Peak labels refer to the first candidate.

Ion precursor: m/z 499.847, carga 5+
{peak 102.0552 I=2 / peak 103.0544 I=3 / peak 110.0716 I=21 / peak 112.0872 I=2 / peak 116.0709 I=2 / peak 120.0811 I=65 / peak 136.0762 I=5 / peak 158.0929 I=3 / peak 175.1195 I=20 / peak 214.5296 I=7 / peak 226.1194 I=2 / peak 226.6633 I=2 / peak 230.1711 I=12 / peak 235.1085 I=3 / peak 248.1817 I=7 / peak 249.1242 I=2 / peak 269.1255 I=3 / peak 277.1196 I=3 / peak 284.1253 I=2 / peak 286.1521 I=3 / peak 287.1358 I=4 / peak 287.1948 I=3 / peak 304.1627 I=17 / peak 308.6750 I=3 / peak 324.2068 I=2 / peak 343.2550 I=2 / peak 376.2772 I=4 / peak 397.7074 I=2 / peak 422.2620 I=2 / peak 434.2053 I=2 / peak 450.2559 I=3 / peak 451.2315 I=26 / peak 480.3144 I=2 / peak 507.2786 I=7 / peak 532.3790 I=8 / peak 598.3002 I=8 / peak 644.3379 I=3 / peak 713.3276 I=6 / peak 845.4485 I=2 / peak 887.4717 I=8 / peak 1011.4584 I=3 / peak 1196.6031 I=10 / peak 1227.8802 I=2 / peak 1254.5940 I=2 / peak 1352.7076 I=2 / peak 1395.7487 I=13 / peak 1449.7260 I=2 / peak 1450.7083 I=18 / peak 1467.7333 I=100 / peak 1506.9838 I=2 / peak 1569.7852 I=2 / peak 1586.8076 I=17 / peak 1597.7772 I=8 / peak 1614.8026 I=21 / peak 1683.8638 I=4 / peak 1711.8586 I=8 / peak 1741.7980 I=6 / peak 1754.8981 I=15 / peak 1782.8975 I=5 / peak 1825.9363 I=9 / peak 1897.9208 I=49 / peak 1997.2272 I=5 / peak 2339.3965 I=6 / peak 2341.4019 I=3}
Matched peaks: 175.1195 y1 | 304.1627 y2 | 451.2315 y3 | 226.1194 y3++ | 598.3002 y4 | 713.3276 y5 | 287.1948 b1 | 450.2559 b2 | 507.2786 b3 | 644.3379 b4 | 887.4717 b6 | 1196.6031 b9 | 1352.7076 b10 | 1467.7333 b11 | 1614.8026 b12 | 1711.8586 b13 | 1782.8975 b14 | 1897.9208 b15 | 158.0929 y1-NH3 | 286.1521 y2-H2O | 287.1358 y2-NH3 | 434.2053 y3-NH3 | 1011.4584 y8-NH3 | 1449.7260 b11-H2O | 1450.7083 b11-NH3 | 1597.7772 b12-NH3 | 422.2620 a2 | 1586.8076 a12 | 1683.8638 a13 | 1754.8981 a14 | 249.1242 int(FE-CO) | 277.1196 int(FE) | 284.1253 int(PAD) | 102.0552 immonium E | 110.0716 immonium H | 112.0872 immonium R-NH3 | 120.0811 immonium F | 136.0762 immonium Y | 230.1711 intact tag
Best match: (tmt)-GYGHSRPPDRDFPADFFER
P(correct): 99%
PTMs: a TMT 6/10/11-plex tag on the N-terminus
Formula: C110[13C]4H160N31[15N]O32
Intensity explained: 83%
Cleavages seen: 15 of 18
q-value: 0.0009
Neutral mass: 2494.199 Da
Residues the ladder does not order: S5-R6, P7-D9

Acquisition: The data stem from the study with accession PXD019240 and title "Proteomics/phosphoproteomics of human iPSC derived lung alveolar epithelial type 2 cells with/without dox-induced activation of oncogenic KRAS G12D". Sample origin: Homo sapiens. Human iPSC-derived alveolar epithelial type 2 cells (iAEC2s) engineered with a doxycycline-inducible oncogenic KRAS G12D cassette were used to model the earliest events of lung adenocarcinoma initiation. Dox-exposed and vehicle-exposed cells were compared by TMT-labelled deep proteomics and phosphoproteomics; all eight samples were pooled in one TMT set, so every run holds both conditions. Conditions of this sample: strain: iPSC line with NKX2-1 GFP and SFTPC tdTomato reporters; material: iPSC-derived alveolar epithelial type 2 cells; genotype: doxycycline-inducible KRAS G12D in AAVS1; extract: whole proteome; tmt mix: doxycycline vs vehicle. Cleaved with trypsin. Mass spectrometer: Q Exactive HF-X. Multiply charged fragments may be listed at their singly charged m/z, since the data were charge-deconvoluted.